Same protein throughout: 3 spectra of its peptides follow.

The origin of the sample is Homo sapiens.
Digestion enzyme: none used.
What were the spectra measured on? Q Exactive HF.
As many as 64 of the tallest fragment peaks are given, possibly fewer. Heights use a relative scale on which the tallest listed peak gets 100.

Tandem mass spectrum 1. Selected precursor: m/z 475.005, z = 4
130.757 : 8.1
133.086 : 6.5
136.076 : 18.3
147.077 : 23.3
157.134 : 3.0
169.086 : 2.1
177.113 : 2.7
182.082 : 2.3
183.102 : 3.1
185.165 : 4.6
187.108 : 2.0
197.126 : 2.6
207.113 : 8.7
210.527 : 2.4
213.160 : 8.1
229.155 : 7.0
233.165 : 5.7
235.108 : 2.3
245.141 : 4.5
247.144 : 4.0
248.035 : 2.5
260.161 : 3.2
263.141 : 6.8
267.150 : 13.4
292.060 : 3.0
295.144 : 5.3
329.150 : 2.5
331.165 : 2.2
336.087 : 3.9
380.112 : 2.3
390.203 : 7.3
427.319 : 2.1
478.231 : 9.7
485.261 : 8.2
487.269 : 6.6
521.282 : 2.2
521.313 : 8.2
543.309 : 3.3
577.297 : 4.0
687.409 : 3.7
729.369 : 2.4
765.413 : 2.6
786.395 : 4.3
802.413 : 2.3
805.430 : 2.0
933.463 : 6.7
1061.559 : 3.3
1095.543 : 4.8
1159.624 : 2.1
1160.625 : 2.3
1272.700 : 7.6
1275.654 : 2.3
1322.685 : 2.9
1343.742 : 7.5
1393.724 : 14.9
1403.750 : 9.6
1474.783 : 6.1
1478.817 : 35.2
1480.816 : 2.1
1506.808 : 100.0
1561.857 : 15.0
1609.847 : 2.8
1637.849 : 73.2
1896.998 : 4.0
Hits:
  YAKDVKFGADARALMLQ [very high, 99%]
Fragment ions:
* 147.077 = y1
* 260.161 = y2
* 235.108 = b2
* 478.231 = b4
* 577.297 = b5
* 1095.543 = b10
* 1322.685 = b12
* 1393.724 = b13
* 1506.808 = b14
* 1637.849 = b15
* 207.113 = a2
* 1478.817 = a14
* 1609.847 = a15
* 1896.998 = p
* 136.076 = Y immonium

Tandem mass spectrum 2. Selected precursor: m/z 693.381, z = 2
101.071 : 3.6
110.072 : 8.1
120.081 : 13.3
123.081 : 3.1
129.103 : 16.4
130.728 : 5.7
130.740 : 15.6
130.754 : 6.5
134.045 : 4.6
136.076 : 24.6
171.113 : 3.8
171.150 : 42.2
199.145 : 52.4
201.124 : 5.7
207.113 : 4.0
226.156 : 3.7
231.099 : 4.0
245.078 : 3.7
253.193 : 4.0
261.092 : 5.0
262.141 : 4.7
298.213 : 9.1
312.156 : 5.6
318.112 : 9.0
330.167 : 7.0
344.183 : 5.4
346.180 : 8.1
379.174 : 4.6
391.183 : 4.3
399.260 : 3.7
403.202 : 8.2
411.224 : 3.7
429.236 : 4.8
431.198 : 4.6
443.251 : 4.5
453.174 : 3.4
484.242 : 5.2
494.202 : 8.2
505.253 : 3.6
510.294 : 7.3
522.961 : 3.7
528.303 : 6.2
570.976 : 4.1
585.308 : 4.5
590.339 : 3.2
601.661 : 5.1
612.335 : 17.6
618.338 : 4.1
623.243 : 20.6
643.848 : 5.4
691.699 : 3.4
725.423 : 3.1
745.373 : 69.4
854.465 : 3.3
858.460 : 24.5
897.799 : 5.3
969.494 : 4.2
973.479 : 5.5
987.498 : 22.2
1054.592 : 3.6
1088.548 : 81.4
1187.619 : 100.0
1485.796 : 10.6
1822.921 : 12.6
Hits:
  VVVTEIPKEEKD [very high, 99%]
Fragment ions:
* 134.045 = y1
* 262.141 = y2
* 391.183 = y3
* 745.373 = y6
* 858.460 = y7
* 987.498 = y8
* 1088.548 = y9
* 1187.619 = y10
* 643.848 = y11++
* 199.145 = b2
* 298.213 = b3
* 399.260 = b4
* 528.303 = b5
* 969.494 = y8-H2O
* 585.308 = y10-H2O++
* 510.294 = b5-H2O
* 171.150 = a2
* 201.124 = internal VT
* 226.156 = internal PK
* 231.099 = internal TE
* 312.156 = internal VTE-H2O
* 330.167 = internal VTE
* 344.183 = internal TEI
* 429.236 = internal VVTE
* 443.251 = internal VTEI
* 484.242 = internal PKEE
* 612.335 = internal PKEEK

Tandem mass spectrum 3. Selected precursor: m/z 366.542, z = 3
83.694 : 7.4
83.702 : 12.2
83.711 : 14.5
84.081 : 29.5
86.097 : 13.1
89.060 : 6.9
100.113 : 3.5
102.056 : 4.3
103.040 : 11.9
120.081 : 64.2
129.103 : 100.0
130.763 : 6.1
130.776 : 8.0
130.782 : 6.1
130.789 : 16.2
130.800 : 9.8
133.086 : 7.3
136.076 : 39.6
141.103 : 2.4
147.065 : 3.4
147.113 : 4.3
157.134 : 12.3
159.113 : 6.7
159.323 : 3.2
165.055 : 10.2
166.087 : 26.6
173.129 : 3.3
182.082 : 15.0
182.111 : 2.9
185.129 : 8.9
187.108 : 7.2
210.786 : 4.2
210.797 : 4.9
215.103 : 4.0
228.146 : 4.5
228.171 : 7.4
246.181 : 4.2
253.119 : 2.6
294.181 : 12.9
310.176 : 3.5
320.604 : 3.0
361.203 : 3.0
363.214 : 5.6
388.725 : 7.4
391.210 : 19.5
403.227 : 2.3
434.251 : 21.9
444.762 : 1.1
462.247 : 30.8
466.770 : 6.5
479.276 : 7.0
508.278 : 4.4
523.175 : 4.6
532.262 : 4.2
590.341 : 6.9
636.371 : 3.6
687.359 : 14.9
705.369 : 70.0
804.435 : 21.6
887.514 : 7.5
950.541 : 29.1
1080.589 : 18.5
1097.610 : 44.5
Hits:
  RAYAKDVKF [very high, 99%]
Fragment ions:
* 166.087 = y1
* 294.181 = y2
* 508.278 = y4
* 636.371 = y5
* 228.146 = b2
* 391.210 = b3
* 462.247 = b4
* 590.341 = b5
* 705.369 = b6
* 804.435 = b7
* 466.770 = b8++
* 310.176 = y5-NH3++
* 687.359 = b6-H2O
* 363.214 = a3
* 434.251 = a4
* 1097.610 = p
* 84.081 = K-NH3 immonium
* 120.081 = F immonium
* 136.076 = Y immonium

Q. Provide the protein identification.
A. 60 kDa heat shock protein, mitochondrial (HSPD1, P10809).

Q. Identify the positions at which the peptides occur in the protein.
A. RAYAKDVKF (24-32), YAKDVKFGADARALMLQ (26-42), VVVTEIPKEEKD (544-555).

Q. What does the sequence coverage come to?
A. 5%, that is 31 of 573 residues.